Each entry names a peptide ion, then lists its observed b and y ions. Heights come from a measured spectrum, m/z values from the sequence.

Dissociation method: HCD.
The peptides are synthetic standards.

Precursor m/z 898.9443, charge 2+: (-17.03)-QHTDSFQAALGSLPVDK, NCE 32
147.113   0.10 "y1"
249.098   0.28 "b2"
262.140   0.38 "y2"
350.146   0.21 "b3"
361.208   0.06 "y3"
449.688   0.03 "b8^2+"
458.261   1.00 "y4"
465.173   0.27 "b4"
485.207   0.02 "b9^2+"
541.749   0.02 "b10^2+"
552.205   0.25 "b5"
570.259   0.01 "b11^2+"
571.345   0.08 "y5"
658.377   0.05 "y6"
699.273   0.08 "b6"
715.398   0.21 "y7"
827.332   0.24 "b7"
828.483   0.10 "y8"
969.406   0.23 "b9"
1082.490   0.08 "b10"
1098.615   0.07 "y11"
1139.512   0.05 "b11"
1226.544   0.02 "b12"
1245.684   0.03 "y12"
1332.716   0.03 "y13"
1339.628   0.02 "b13"
1447.743   0.03 "y14"
1548.790   0.02 "y15"

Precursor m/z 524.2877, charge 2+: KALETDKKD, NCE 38
200.139   0.55 "b2"
262.140   0.82 "y2"
313.223   0.27 "b3"
390.235   0.73 "y3"
457.769   0.36 "b8^2+"
505.262   0.27 "y4"
606.309   0.55 "y5"
658.341   0.82 "b6"
735.352   0.27 "y6"
786.436   1.00 "b7"
848.436   0.55 "y7"
919.473   0.82 "y8"

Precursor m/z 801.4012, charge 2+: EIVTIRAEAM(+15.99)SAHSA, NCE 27
243.134   0.10 "b2"
314.146   0.44 "y3"
385.183   0.09 "y4"
472.215   0.07 "y5"
609.313   0.05 "b11^2+"
619.250   0.05 "y6"
680.338   0.09 "y13^2+"
690.288   0.04 "y7"
713.361   1.00 "b13^2+"
736.880   0.09 "y14^2+"
756.877   0.77 "b14^2+"
912.515   0.12 "b8"
983.552   0.06 "b9"
1130.587   0.08 "b10"
1217.620   0.07 "b11"
1288.657   0.40 "b12"

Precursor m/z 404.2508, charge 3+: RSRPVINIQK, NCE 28
147.113   0.19 "y1"
200.624   0.04 "b3^2+"
275.171   0.02 "y2"
298.685   0.03 "b5^2+"
355.227   0.05 "b6^2+"
400.242   0.02 "b3"
412.248   1.00 "b7^2+"
468.791   0.50 "b8^2+"
502.298   0.02 "y4"
532.820   0.59 "b9^2+"
615.382   0.02 "y5"
823.490   0.03 "b7"
936.574   0.01 "b8"

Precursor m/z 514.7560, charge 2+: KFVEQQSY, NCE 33
182.081   1.00 "y1"
269.113   0.34 "y2"
276.171   0.07 "b2"
316.674   0.05 "b5^2+"
375.239   0.22 "b3"
397.172   0.02 "y3"
424.219   0.02 "b7^2+"
504.282   0.17 "b4"
632.340   0.16 "b5"
760.399   0.13 "b6"
847.431   0.08 "b7"

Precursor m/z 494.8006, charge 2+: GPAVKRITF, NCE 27
155.081   0.40 "b2"
166.086   0.56 "y1"
226.119   0.62 "b3"
267.134   0.21 "y2"
325.187   0.17 "b4"
361.737   0.09 "b7^2+"
382.245   0.12 "y6^2+"
412.261   0.40 "b8^2+"
417.763   0.22 "y7^2+"
466.290   0.51 "y8^2+"
536.319   0.26 "y4"
609.383   0.09 "b6"
664.414   1.00 "y5"
722.467   0.14 "b7"
763.482   0.68 "y6"
834.520   0.79 "y7"

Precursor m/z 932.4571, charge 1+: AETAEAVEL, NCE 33
201.087   0.87 "b2"
302.135   1.00 "b3"
373.172   0.82 "b4"
502.214   0.40 "b5"
573.251   0.38 "b6"
672.320   0.14 "b7"